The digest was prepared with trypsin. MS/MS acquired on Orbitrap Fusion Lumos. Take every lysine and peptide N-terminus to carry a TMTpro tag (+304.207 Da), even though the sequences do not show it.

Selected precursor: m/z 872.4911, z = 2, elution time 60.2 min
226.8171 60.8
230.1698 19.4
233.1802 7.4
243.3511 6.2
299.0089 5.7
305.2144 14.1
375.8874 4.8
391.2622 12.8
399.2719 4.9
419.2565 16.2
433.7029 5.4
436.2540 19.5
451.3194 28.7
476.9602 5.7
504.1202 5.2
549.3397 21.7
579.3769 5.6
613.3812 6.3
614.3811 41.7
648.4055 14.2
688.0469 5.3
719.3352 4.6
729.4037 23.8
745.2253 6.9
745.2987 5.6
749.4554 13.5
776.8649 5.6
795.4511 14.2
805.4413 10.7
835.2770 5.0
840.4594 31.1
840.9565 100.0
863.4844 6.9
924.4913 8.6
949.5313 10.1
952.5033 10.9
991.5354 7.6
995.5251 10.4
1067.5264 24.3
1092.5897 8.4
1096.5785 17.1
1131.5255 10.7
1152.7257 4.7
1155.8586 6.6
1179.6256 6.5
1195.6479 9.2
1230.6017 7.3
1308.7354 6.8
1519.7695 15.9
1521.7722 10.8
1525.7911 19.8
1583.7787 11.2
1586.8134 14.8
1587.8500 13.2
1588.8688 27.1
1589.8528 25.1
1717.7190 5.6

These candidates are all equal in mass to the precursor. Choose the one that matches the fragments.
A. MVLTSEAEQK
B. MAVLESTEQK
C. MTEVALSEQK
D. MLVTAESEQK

Option D. Matched b and y fragment ions: 8 for A, 4 for B, 6 for C and 13 for D.

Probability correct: 0.99
Labelled peaks:
  305.2144 cleaved tag
  436.2540 b1+
  451.3194 y1+
  549.3397 b2+
  579.3769 y2+
  648.4055 b3+
  749.4554 b4+
  795.4511 y4+
  863.4844 precursor-H2O++
  924.4913 y5+
  949.5313 b6+
  995.5251 y6+
  1096.5785 y7+
  1195.6479 y8+
  1308.7354 y9+